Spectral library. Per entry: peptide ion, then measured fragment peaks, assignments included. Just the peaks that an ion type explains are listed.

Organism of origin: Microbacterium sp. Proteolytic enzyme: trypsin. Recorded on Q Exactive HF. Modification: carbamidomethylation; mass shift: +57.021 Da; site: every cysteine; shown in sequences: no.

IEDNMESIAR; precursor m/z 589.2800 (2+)
86.097	100	imm. L/I
102.055	6	imm. E
104.053	1	imm. M
175.120	12	y1
215.139	43	a2
229.131	3	y2-NH3
230.078	3	int(DN)
243.134	23	b2
245.077	2	int(ED)
246.156	6	y2
341.109	3	int(EDN-H2O)
358.161	4	b3
359.122	1	int(EDN)
359.241	3	y3
446.272	16	y4
455.181	1	b4-NH3
557.305	4	y5-H2O
575.316	19	y5
706.357	11	y6
803.374	1	y7-NH3
820.402	15	y7
917.412	2	y8-H2O
918.404	5	y8-NH3
935.425	51	y8
1046.462	5	y9-H2O
1047.443	3	y9-NH3
1064.469	22	y9
Reliability: very high, 99%

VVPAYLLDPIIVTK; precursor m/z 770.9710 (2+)
129.102	8	y1-H2O
130.086	4	y1-NH3
136.076	17	imm. Y
141.102	51	int(PA-CO)
147.113	10	y1
169.097	100	int(PA)
171.149	34	a2
183.149	4	int(PI-CO)
199.144	14	b2
207.113	2	int(AY-CO)
211.144	7	int(PI)
230.149	4	y2-H2O
235.107	3	int(AY)
248.160	20	y2
249.159	9	int(YL-CO)
268.165	2	int(VPA)
277.154	9	int(YL)
296.195	2	b3
324.228	11	int(PII)
326.171	7	int(LDP)
332.160	71	int(PAY)
342.202	2	int(LLD)
347.228	18	y3
348.192	2	int(AYL)
367.233	2	b4
390.238	1	int(YLL)
423.295	7	int(PIIV)
431.228	4	int(VPAY)
439.255	11	int(LLDP)
445.244	28	int(PAYL)
460.312	12	y4
505.266	2	int(YLLD)
524.343	5	int(PIIVT)
558.329	9	int(PAYLL)
670.449	61	y6
673.355	18	int(PAYLLD)
785.476	32	y7
898.560	45	y8
1011.644	30	y9
1174.708	35	y10
1245.746	16	y11
1342.795	13	y12
Reliability: very high, 99%